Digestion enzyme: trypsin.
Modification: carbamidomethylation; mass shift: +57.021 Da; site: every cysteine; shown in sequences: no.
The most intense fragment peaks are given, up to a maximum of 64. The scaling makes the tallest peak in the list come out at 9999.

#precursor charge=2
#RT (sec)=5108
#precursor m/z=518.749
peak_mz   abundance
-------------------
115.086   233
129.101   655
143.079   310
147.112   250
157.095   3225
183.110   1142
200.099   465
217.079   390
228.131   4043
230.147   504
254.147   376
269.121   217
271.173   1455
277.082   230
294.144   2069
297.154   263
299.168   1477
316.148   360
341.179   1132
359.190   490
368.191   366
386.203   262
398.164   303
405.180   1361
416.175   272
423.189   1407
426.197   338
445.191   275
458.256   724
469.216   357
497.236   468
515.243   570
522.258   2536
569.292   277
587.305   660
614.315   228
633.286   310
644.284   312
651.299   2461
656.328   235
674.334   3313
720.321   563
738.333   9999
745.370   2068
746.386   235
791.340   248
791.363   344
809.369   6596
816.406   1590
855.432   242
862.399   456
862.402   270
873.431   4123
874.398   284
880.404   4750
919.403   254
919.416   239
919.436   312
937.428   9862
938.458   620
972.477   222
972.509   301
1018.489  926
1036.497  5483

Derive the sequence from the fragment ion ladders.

The 2+ precursor ion, m/z 518.749, has neutral mass 1035.483 Da.

Series: y; read from: C-terminus; start: water plus a proton (19.018):
y1 147.112: +128.094 = K
y2 294.144: +147.032 = M(+15.99)
y3 423.189: +129.045 = E
y4 522.258: +99.069 = V
y5 651.299: +129.041 = E
y6 738.333: +87.034 = S
y7 809.369: +71.036 = A
y8 880.404: +71.035 = A
y9 937.428: +57.024 = G
Last y -> MH+ (whole peptide): 99.06 = V

b series, read from the N-terminus, starting from a proton (1.007):
b 157.095: +156.088 = maybe R, or G + V; order not shown
b 228.131: +71.036 = A
b 299.168: +71.037 = A
b 386.203: +87.035 = S
b 515.243: +129.040 = E
b 614.315: +99.072 = V
Final b -> MH+ less water: 404.17 = a gap (residues unknown)

It matches VGAASEVEM[+15.9949]K, which is 1035.491 Da by calculation.

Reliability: almost certain, 99%
Interpreted peaks:
internal AA-CO 115.086
a2 129.101
internal AA 143.079
y1 147.112
b2 157.095
internal SE 217.079
b3 228.131
y2-CH4SO 230.147
a4 271.173
internal EM[+15.9949] 277.082
y2 294.144
b4 299.168
internal SEV 316.148
y3-CH4SO 359.190
b5-H2O 368.191
b5 386.203
y3-H2O 405.180
y3 423.189
internal SEVE 445.191
y4-CH4SO 458.256
y9++ 469.216
b6-H2O 497.236
b6 515.243
y4 522.258
y5-CH4SO 587.305
b7 614.315
y5-H2O 633.286
y5 651.299
y6-CH4SO 674.334
y6-H2O 720.321
y6 738.333
y7-CH4SO 745.370
y7-H2O 791.363
y7 809.369
y8-CH4SO 816.406
y8-H2O 862.399
y9-CH4SO 873.431
y8 880.404
y9-H2O 919.416
y9 937.428
parent 1036.497